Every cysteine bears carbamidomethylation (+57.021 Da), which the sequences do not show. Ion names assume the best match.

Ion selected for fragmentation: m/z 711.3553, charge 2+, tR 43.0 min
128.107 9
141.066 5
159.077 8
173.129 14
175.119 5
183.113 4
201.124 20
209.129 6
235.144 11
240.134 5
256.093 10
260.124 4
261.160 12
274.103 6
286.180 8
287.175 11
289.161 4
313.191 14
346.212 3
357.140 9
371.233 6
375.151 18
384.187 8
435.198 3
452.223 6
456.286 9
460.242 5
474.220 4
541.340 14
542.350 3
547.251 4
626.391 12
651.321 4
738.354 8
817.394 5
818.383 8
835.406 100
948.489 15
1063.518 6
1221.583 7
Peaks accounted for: {"175.119": "y1", "289.161": "y3", "452.223": "y4", "651.321": "y6", "738.354": "y7", "835.406": "y8", "948.489": "y9", "1063.518": "y10", "1221.583": "y12", "201.124": "b2", "474.220": "b5", "435.198": "y4-NH3", "817.394": "y8-H2O", "818.383": "y8-NH3", "183.113": "b2-H2O", "240.134": "b3-H2O", "173.129": "a2", "141.066": "internal TG-H2O", "159.077": "internal TG", "256.093": "internal GTD-H2O", "260.124": "internal TGT", "274.103": "internal GTD", "375.151": "internal TGTD", "384.187": "internal PSAQ", "547.251": "internal PSAQY"}
Proposed peptides:
- VTGTDIPSAQYGGR: 99%
Modified residues: none
Chemical formula: C60H96N18O22
Matched intensity: 68%
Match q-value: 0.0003
From protein: Isocitrate dehydrogenase (NAD(+)) 3 non-catalytic subunit gamma, isoform A (Idh3g, Q8MT18)
Residues: 44-57
Taxon: Drosophila melanogaster
Stretches of unproven order: V1-T2, G3-T4, A9-Q10

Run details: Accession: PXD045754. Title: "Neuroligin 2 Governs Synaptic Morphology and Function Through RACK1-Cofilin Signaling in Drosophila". The analysed material came from Drosophila melanogaster. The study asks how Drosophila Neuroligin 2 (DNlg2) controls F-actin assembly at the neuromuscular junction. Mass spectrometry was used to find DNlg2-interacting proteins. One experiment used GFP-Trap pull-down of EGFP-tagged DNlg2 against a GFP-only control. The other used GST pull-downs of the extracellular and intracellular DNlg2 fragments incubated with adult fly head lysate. The sample: extract: affinity pull-down. Digested with trypsin. MS instrument: Q Exactive | fragmentation: HCD.